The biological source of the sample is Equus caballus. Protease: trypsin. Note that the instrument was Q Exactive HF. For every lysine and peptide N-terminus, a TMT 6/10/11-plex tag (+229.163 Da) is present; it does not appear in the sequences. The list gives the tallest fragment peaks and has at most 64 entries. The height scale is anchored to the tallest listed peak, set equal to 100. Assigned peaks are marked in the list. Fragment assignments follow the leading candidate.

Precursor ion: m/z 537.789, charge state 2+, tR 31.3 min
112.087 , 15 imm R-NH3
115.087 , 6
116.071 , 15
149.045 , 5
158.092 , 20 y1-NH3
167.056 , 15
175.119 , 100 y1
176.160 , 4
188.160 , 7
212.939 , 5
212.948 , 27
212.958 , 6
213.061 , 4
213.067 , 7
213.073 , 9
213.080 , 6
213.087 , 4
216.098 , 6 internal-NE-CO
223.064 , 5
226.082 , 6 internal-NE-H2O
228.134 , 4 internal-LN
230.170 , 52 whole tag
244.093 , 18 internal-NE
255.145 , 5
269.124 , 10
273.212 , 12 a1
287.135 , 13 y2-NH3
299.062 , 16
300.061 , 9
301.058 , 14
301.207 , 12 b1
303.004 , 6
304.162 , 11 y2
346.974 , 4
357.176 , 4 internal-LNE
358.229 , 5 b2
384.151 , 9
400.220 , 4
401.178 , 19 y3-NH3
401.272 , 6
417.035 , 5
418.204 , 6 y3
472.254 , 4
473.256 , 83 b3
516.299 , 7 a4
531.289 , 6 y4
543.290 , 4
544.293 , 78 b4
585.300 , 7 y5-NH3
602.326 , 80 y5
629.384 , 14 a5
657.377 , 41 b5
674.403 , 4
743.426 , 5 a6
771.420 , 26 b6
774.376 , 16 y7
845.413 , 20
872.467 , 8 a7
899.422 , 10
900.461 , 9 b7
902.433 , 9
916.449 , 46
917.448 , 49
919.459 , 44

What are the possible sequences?
AGDALNER
Estimated probability: 99%

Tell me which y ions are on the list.
y1, y2, y3, y4, y5 and y7.

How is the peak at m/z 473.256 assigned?
The ion b3 accounts for m/z 473.256: the first 3 residues (AGD), charge 1+.